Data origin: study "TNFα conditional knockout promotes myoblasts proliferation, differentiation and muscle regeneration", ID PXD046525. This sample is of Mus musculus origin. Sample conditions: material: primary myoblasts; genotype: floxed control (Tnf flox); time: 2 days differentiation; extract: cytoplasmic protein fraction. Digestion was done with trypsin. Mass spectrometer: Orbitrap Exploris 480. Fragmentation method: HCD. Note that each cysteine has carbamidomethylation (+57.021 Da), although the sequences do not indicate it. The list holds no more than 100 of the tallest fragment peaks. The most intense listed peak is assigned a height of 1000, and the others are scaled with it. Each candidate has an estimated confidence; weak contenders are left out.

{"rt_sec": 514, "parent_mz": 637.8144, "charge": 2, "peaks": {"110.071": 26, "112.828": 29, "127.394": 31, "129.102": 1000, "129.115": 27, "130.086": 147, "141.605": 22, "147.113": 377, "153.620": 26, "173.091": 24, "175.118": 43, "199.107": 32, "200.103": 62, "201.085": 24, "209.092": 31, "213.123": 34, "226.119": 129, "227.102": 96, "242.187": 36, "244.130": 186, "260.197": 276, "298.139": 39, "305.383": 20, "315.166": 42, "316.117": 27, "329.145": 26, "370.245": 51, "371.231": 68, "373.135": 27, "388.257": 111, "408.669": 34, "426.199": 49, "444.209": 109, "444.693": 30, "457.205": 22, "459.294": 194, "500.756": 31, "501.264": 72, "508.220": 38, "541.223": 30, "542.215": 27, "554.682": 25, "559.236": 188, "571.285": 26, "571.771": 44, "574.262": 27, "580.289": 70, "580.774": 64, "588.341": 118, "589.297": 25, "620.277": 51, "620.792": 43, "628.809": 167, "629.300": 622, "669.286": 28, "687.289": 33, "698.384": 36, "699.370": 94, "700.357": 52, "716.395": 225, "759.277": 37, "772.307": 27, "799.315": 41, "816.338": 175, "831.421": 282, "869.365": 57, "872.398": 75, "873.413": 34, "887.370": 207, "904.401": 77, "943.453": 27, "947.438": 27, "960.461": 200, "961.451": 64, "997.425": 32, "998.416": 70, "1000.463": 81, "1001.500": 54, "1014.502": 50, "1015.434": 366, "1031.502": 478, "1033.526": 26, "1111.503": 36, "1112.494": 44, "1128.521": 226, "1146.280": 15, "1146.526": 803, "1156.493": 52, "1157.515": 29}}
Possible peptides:
1) KDAEDQEAQLK - very high
Modified residues: none | Elemental formula: C52H87N15O22 | Calculated monoisotopic mass: 1273.6150 Da | Precursor error: -0.6 ppm | Share of listed intensity explained: 83% | Bond coverage: 10 of 10 | Observed mass: 1273.614 Da
Fragment ions: {"y1-H2O": 129.102, "y1-NH3": 130.086, "y1": 147.113, "int(AE-CO)": 173.091, "int(AQ)": 200.103, "int(AE)": 201.085, "b2-H2O": 226.119, "b2-NH3": 227.102, "y2-H2O": 242.187, "b2": 244.130, "y2": 260.197, "b3-NH3": 298.139, "b3": 315.166, "int(DAE)": 316.117, "int(QEA)": 329.145, "y3-H2O": 370.245, "y3-NH3": 371.231, "int(EDQ)": 373.135, "y3": 388.257, "b7++": 408.669, "b4-H2O": 426.199, "b4": 444.209, "int(QEAQ)": 457.205, "y4": 459.294, "b9++": 508.220, "b5-H2O": 541.223, "b5-NH3": 542.215, "b5": 559.236, "y5": 588.341, "prec-H2O++": 628.809, "prec-NH3++": 629.300, "b6-H2O": 669.286, "b6": 687.289, "y6-H2O": 698.384, "y6-NH3": 699.370, "y6": 716.395, "b7-NH3": 799.315, "b7": 816.338, "y7": 831.421, "b8-H2O": 869.365, "b8": 887.370, "y8": 960.461, "b9-H2O": 997.425, "b9-NH3": 998.416, "b9": 1015.434, "y9": 1031.502, "b10-NH3": 1111.503, "b10": 1128.521, "y10": 1146.526}